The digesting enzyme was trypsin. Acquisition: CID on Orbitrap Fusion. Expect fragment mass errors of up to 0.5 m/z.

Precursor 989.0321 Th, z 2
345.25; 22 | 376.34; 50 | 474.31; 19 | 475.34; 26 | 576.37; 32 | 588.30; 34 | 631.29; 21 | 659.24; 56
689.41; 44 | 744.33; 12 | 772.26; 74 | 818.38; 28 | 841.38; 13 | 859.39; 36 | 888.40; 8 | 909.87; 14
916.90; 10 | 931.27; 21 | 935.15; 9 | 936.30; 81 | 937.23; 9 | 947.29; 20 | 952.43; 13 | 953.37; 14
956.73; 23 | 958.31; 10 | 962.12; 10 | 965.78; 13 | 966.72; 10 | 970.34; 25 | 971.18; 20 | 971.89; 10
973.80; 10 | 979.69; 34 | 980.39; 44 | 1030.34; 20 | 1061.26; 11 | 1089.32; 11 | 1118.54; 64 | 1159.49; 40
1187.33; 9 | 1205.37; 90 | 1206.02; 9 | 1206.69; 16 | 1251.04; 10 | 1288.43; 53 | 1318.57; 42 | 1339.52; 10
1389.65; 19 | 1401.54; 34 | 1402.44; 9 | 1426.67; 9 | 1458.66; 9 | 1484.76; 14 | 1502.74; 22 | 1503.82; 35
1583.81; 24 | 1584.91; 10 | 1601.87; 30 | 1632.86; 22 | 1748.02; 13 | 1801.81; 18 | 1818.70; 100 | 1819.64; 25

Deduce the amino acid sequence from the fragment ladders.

From precursor m/z 989.0321 and charge 2+, the neutral mass comes to 1976.050 Da.

y ladder from the C-terminus, baseline water + proton = 19.018:
y1 376.34: +357.32 = K(+229.16)
y2 475.34: +99.00 = V
y3 576.37: +101.03 = T
y4 689.41: +113.04 = L/I
y5 818.38: +128.97 = E
y6 947.29: +128.91 = E
y8 1118.54: +171.25 = a mass that would fit G + N
y9 1205.37: +86.83 = S
y10 1318.57: +113.20 = L/I
y11 1389.65: +71.08 = A
y12 1503.82: +114.17 = N
y13 1632.86: +129.04 = E
Last y ion to whole peptide (MH+): 344.20 = D with the terminal +229.16

b series (read from the N-terminus; start 1.007, a proton):
b1 345.25: +344.24 = D with the terminal +229.16
b2 474.31: +129.06 = E
b3 588.30: +113.99 = N
b4 659.24: +70.94 = A
b5 772.26: +113.02 = L/I
b6 859.39: +87.13 = S
b8 1030.34: +170.95 = a mass that would fit G + N
b9 1159.49: +129.15 = E
b10 1288.43: +128.94 = E
b11 1401.54: +113.11 = L/I
b12 1502.74: +101.20 = T
b13 1601.87: +99.13 = V
Step from the final b ion to the whole peptide (MH+ - H2O): 357.18 = K(+229.16)

What the steps support is [+229.1629]-DENALS<gap 170.95>EELTVK[+229.1629]; they leave the rest open. Leu and Ile weigh the same, so both are written L.

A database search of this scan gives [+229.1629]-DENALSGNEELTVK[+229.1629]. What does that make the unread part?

170.95 = GN (calculated 171.064)
The peptide's calculated mass is 1976.047 Da.

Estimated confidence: 0.99
Explained peaks: [(345.25, "b1+"), (376.34, "y1+"), (474.31, "b2+"), (475.34, "y2+"), (576.37, "y3+"), (588.30, "b3+"), (631.29, "a4+"), (659.24, "b4+"), (689.41, "y4+"), (744.33, "a5+"), (772.26, "b5+"), (818.38, "y5+"), (841.38, "b6-H2O+"), (859.39, "b6+"), (888.40, "a7+"), (947.29, "y6+"), (980.39, "p-H2O++"), (1030.34, "b8+"), (1118.54, "y8+"), (1159.49, "b9+"), (1205.37, "y9+"), (1288.43, "b10+"), (1318.57, "y10+"), (1389.65, "y11+"), (1401.54, "b11+"), (1402.44, "b11+ isotope"), (1484.76, "b12-H2O+"), (1502.74, "b12+"), (1503.82, "y12+"), (1583.81, "b13-H2O+"), (1584.91, "b13-H2O+ isotope"), (1601.87, "b13+"), (1632.86, "y13+")]